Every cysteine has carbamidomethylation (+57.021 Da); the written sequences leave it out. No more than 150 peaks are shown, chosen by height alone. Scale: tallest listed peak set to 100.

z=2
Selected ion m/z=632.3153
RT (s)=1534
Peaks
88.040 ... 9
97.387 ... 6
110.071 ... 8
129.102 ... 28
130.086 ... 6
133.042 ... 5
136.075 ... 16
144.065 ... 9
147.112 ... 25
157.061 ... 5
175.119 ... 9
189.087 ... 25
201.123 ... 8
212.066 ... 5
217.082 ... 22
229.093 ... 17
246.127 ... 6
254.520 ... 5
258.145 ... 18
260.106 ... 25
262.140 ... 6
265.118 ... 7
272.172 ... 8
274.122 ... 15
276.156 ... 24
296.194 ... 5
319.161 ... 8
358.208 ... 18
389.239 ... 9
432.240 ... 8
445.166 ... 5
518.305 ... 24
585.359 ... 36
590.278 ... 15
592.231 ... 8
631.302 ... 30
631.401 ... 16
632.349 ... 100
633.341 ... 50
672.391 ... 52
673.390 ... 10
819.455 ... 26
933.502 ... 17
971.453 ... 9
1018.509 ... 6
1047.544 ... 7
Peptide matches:
#1 DTNNFSPVIEK (0.99)
Precursor error: +1.4 ppm
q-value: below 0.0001
Source protein: WD repeat-containing protein 36 (NEZAVI_LOCUS8609, A0A9P0MND4)
Taxon: Nezara viridula
Observed mass: 1262.616 Da
Fragment assignments: a1 at 88.040; y1-H2O at 129.102; y1-NH3 at 130.086; y1 at 147.112; a2 at 189.087; b2 at 217.082; int. NN at 229.093; y2-H2O at 258.145; y2 at 276.156; y3 at 389.239; b4 at 445.166; y5 at 585.359; b5 at 592.231; y6 at 672.391; y6 13C at 673.390; y7 at 819.455; y8 at 933.502; b9-NH3 at 971.453; y9 at 1047.544

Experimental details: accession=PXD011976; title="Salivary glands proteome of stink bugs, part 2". Material from Nezara viridula was analysed. The sample: material: salivary glands; sex and stage: mature female; extract: soluble protein extract, trypsin digest. Peptides were generated by digestion with trypsin. Mass spectrometer used: Q Exactive Plus.